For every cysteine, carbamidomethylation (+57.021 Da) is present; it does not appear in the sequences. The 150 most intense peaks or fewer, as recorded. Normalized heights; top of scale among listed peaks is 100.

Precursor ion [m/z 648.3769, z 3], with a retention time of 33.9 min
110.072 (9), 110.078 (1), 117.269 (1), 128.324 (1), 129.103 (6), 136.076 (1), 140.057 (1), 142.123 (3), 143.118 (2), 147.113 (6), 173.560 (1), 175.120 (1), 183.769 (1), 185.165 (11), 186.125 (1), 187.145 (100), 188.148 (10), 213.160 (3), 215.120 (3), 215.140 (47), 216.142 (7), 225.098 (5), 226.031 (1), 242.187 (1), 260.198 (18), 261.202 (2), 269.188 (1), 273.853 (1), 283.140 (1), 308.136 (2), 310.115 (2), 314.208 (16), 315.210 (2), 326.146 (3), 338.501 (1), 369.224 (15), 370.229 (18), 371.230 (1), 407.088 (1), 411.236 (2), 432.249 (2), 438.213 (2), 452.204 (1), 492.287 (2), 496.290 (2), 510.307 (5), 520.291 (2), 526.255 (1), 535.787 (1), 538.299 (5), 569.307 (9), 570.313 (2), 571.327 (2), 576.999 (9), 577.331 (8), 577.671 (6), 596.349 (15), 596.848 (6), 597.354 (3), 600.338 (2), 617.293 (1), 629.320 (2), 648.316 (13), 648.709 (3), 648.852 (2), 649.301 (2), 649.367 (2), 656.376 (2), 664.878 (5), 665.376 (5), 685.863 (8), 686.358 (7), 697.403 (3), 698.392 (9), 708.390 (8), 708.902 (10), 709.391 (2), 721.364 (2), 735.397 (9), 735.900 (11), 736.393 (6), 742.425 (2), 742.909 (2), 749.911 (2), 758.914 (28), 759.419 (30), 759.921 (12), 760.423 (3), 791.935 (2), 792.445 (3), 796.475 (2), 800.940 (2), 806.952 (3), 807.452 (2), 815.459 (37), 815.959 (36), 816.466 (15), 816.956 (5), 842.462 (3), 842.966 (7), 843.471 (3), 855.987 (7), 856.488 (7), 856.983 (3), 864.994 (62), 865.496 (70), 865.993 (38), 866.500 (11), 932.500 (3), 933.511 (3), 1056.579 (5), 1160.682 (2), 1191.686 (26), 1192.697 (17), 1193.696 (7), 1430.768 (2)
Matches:
1. TIVITSHPGQIVKHGDIK [firm, 99%]
Theoretical neutral mass: 1942.1000 Da
Share of listed intensity explained: 78%
Backbone bonds with an ion: 12 of 17
Measured neutral mass: 1942.109 Da
Interpreted peaks:
m/z 110.072: immonium H
m/z 129.103: y1-H2O
m/z 147.113: y1
m/z 185.165: int(IV-CO)
m/z 187.145: a2
m/z 188.148: a2+i
m/z 213.160: int(IV)
m/z 215.140: b2
m/z 216.142: b2+i
m/z 225.098: int(SH)
m/z 242.187: y2-H2O
m/z 260.198: y2
m/z 261.202: y2+i
m/z 283.140: int(PGQ)
m/z 308.136: int(TSH-H2O)
m/z 310.115: int(HGD)
m/z 314.208: b3
m/z 315.210: b3+i
m/z 326.146: int(TSH)
m/z 432.249: y4
m/z 438.213: int(KHGD)
m/z 510.307: y9-H2O(2+)
m/z 569.307: y5
m/z 570.313: y5+i
m/z 576.999: y16(3+)
m/z 577.331: y16(3+)+i
m/z 577.671: y16(3+)+2i
m/z 596.349: y11(2+)
m/z 596.848: y11(2+)+i
m/z 597.354: y11(2+)+2i
m/z 664.878: y12(2+)
m/z 665.376: y12(2+)+i
m/z 697.403: y6
m/z 708.390: y13(2+)
m/z 749.911: y14-H2O(2+)
m/z 758.914: y14(2+)
m/z 759.419: y14(2+)+i
m/z 759.921: y14(2+)+2i
m/z 760.423: y14(2+)+3i
m/z 796.475: y7
m/z 806.952: y15-NH3(2+)
m/z 807.452: y15-NH3(2+)+i
m/z 815.459: y15(2+)
m/z 815.959: y15(2+)+i
m/z 816.466: y15(2+)+2i
m/z 842.462: b16(2+)
m/z 855.987: y16-H2O(2+)
m/z 856.488: y16-H2O(2+)+i
m/z 856.983: y16-H2O(2+)+2i
m/z 864.994: y16(2+)
m/z 865.496: y16(2+)+i
m/z 865.993: y16(2+)+2i
m/z 866.500: y16(2+)+3i
m/z 1191.686: y11
m/z 1192.697: y11+i
m/z 1193.696: y11+2i

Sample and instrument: Species sampled: Homo sapiens. Cleavage enzyme: trypsin. Acquired with HCD fragmentation.